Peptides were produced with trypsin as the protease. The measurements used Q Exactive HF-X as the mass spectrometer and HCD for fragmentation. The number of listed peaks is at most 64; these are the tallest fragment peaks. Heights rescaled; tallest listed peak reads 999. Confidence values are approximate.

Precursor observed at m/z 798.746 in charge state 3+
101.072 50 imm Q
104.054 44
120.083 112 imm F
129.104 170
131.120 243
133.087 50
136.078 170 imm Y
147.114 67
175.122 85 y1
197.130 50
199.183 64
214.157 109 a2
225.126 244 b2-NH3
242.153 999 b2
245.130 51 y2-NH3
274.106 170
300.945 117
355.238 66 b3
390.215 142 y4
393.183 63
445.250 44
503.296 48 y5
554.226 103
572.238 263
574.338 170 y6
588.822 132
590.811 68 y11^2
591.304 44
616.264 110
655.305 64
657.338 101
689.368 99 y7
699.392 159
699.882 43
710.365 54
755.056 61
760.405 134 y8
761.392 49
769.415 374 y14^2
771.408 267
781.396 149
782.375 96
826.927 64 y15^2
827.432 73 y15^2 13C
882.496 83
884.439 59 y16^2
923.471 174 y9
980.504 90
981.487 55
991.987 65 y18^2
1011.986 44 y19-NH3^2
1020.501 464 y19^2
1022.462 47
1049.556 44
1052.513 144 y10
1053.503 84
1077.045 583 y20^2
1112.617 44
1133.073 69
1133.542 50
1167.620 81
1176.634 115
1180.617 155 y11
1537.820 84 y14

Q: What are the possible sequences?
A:
1. IQIGSQDDPFIKEYADAIGASR (confident, 99%)

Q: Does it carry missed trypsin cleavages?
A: Yes; the enzyme missed 1, after K12.

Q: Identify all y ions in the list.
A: y1, y4, y5, y6, y7, y8, y9, y10, y11, y14, y15, y16, y18, y19 and y20.

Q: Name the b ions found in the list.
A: b2 and b3.

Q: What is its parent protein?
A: Aldehyde-alcohol dehydrogenase (adhE, A0AB35G039, Leuconostoc gelidum), residues 396 to 417.